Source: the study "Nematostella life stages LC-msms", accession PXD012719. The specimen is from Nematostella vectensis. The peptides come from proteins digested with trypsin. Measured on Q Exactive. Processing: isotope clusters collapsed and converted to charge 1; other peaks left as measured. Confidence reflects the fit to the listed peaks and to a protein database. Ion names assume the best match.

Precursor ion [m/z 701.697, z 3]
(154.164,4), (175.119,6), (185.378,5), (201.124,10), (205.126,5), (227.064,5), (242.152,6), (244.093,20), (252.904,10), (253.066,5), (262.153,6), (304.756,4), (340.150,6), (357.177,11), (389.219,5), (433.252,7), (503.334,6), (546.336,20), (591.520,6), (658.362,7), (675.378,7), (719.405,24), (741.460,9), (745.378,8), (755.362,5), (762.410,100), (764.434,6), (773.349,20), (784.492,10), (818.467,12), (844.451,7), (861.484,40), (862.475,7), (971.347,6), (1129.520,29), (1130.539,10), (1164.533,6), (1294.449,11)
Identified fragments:
175.119	y1+
262.153	y2+
433.252	y3+
546.336	y4+
675.378	y5+
762.410	y6+
861.484	y7+
773.349	b7+
1129.520	b10+
745.378	y6-NH3+
844.451	y7-NH3+
242.152	LQ internal
244.093	QD internal
357.177	LQD internal
Matches:
1. MEGLQDVIQDIVSEIK(+43.01)SR, probable
PTMs: carbamylation on K16
Formula: C88H151N25O32S
Calculated mass: 2102.0678 Da
Matched intensity: 61%
Source protein: Vitellogenin (NEMVEDRAFT_v1g205229, A7S177)
Position in protein: 768-785